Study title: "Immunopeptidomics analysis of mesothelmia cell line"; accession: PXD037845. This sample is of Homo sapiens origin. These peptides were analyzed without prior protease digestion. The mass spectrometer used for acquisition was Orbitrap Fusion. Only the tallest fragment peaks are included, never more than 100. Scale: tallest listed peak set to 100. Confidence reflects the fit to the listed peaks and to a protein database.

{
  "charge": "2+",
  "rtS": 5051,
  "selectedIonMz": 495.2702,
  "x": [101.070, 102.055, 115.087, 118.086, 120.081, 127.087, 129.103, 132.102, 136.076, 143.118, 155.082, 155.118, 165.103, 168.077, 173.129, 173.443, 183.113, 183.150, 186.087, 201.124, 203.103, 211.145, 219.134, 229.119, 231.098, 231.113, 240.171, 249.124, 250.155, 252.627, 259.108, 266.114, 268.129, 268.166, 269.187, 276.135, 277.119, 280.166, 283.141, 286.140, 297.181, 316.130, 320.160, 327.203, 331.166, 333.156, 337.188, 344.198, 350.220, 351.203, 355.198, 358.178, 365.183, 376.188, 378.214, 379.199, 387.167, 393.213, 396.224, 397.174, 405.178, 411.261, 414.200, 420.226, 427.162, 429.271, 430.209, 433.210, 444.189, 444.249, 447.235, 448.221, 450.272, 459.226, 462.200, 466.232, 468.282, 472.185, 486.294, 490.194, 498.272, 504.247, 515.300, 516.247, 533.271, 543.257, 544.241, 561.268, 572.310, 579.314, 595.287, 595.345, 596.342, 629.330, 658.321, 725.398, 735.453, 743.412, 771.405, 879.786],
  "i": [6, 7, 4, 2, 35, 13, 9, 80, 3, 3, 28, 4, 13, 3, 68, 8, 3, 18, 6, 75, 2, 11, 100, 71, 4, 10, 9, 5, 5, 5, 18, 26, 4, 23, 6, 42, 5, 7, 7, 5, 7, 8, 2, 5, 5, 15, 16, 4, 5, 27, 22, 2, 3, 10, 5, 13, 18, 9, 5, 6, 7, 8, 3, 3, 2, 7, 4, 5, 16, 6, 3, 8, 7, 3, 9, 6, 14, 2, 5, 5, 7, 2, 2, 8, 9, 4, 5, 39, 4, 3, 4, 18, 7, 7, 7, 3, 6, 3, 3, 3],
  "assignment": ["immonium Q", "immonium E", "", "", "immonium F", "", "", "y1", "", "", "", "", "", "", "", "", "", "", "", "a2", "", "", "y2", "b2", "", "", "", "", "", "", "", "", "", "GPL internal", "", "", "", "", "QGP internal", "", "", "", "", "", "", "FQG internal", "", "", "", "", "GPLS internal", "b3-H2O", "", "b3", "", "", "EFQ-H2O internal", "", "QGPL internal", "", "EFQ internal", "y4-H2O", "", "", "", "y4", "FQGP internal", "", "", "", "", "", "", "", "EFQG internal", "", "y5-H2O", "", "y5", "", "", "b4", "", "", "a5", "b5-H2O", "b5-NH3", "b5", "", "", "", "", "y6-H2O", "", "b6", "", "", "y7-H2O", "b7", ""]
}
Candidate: VEFQGPLSI, probability 0.99
Modified residues: none; Monoisotopic mass: 988.5229 Da; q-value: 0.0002; Protein match: Protein Wiz (WIZ, O95785); Protein positions: 1603-1611